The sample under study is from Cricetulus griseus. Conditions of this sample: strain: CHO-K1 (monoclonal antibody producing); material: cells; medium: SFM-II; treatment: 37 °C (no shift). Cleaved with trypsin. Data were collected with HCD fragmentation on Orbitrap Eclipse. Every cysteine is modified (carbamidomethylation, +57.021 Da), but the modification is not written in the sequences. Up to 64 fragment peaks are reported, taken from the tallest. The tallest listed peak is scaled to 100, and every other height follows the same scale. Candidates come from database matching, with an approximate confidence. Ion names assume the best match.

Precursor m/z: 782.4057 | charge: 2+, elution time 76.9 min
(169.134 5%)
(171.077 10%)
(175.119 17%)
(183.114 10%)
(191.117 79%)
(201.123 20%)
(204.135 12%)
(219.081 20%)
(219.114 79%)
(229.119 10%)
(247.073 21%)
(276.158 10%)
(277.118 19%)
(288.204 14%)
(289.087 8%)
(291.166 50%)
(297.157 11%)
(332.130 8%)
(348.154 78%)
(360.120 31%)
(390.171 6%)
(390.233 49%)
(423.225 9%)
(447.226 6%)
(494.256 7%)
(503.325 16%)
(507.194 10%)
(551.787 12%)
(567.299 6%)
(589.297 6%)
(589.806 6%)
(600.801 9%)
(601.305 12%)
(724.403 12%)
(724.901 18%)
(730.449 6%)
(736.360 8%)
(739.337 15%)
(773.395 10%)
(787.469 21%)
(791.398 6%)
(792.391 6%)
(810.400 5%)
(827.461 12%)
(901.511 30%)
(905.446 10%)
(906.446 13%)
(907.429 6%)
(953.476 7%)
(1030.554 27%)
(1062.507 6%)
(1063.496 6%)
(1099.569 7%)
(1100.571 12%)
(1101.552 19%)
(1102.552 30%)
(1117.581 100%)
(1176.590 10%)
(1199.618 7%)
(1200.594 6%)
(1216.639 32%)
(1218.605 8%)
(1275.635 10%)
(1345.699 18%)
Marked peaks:
- y(2), 204.14
- y(3), 291.17
- y(4), 390.23
- y(5), 503.33
- y(7), 730.45
- y(8), 787.47
- y(9), 901.51
- y(10), 1030.55
- y(11), 1117.58
- y(12), 1216.64
- y(13), 1345.70
- b(2), 219.11
- b(3), 348.15
- b(4), 447.23
- y(11)-H2O, 1099.57
- y(11)-NH3, 1100.57
- y(12)-NH3, 1199.62
- a(2), 191.12
- p-H2O++, 773.40
- int. EV-CO, 201.12
- int. EV, 229.12
- int. FE, 277.12
Candidate: AFEVSENGNLIVSGK
Confidence: 0.99
Other candidates: none
Modified residues: none
Monoisotopic mass: 1562.7940 Da
Observed mass: 1562.797 Da
Order taken from the database: A1-F2, N9-L10, G14-K15